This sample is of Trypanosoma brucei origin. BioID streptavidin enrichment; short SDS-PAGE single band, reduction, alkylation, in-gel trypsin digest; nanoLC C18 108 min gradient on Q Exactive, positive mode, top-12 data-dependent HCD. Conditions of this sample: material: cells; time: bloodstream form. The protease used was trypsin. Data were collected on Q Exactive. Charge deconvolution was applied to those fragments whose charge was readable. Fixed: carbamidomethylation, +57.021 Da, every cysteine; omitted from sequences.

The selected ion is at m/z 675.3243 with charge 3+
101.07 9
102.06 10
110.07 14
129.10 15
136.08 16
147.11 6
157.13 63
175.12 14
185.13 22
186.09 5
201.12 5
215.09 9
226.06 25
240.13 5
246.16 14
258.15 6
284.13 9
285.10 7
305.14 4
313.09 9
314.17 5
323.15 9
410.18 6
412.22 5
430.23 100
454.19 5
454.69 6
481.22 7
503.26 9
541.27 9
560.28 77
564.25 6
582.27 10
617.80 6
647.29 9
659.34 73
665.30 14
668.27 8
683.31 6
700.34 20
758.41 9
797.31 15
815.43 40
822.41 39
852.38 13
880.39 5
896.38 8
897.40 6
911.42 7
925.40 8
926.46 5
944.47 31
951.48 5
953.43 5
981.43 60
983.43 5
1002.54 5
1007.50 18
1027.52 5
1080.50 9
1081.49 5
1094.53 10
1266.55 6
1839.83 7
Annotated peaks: {"147.11": "y1+ +K", "430.23": "y4+ +PGE", "659.34": "y6+ +TQ", "758.41": "y7+ +V", "815.43": "y8+ +G", "944.47": "y9+ +E", "1839.83": "y17+", "185.13": "b2+ +AI", "314.17": "b3+ +E", "852.38": "b8+", "981.43": "b9+ +E", "1080.50": "b10+ +V", "1266.55": "b12+ +EG", "683.31": "b13++ +V", "129.10": "y1-H2O+", "258.15": "y2-H2O+", "412.22": "y4-H2O+", "541.27": "y5-NH3+", "926.46": "y9-H2O+", "911.42": "y17-H2O++", "157.13": "a2+", "953.43": "a9+", "201.12": "VT internal", "284.13": "PGE internal", "101.07": "imm(Q)", "102.06": "imm(E)", "110.07": "imm(H)"}
Match: AIEASHDQEVEGVTQPGEK (prob. 99%)
PTMs: none
Precursor error: +0.8 ppm
Share of listed intensity explained: 56%
Bond coverage: 10 of 18
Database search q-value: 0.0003
Species: Trypanosoma brucei
Order not fixed by the main ion series: A1-I2, A4-Q8, T14-Q15, P16-E18